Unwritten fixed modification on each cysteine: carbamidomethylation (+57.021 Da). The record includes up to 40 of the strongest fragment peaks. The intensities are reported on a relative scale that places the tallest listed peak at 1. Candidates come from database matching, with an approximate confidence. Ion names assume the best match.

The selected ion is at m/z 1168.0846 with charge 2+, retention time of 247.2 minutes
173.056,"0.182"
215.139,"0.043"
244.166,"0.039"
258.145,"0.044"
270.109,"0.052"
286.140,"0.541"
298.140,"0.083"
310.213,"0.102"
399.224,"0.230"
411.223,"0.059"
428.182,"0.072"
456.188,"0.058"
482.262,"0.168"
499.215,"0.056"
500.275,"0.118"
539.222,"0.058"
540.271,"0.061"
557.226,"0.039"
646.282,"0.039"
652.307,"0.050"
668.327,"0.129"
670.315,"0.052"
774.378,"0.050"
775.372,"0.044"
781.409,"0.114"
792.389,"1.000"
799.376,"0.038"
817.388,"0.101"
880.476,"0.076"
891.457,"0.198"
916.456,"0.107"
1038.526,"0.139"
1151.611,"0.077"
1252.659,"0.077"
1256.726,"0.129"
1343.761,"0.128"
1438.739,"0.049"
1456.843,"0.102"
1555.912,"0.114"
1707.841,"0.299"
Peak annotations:
792.389 → y(7)
891.457 → y(8)
1038.526 → y(9)
1151.611 → y(10)
1252.659 → y(11)
1438.739 → y(12)
1707.841 → y(15)
173.056 → b(1)
286.140 → b(2)
399.224 → b(3)
500.275 → b(4)
774.378 → y(7)-H2O
482.262 → b(4)-H2O
258.145 → a(2)
215.139 → int LT
270.109 → int PGD
456.188 → int PGDW
499.215 → int PTNDA
646.282 → int PTNDAF
670.315 → int PGDWTL
Ranking:
1. (carb)-ELLTQPGDWTLFVPTNDAFK - almost certain
PTMs: carbamylation on the N-terminus
Intensity explained: 68%
Backbone bonds with an ion: 11 of 19
From protein: Periostin (POSTN, Q15063)
Precursor neutral mass: 2334.155 Da
Residues the ladder does not order: P6-D8, P14-K20
Likely interfering peptide: PAELEQIVLSPAFILAAESLPK, 2+, precursor 1168.66. Ions: y(2) 244.166, b(3) 298.140, b(4) 411.223, b(6) 668.327, b(7) 781.409, b(8) 880.476, y(12) 1256.726, y(13) 1343.761, y(14) 1456.843, y(15) 1555.912

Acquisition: Species of origin: Homo sapiens. Sample conditions: material: high-grade serous ovarian tumour tissue; clinical group: high-grade serous ovarian cancer. The proteins underwent trypsin digestion. Acquired with HCD fragmentation.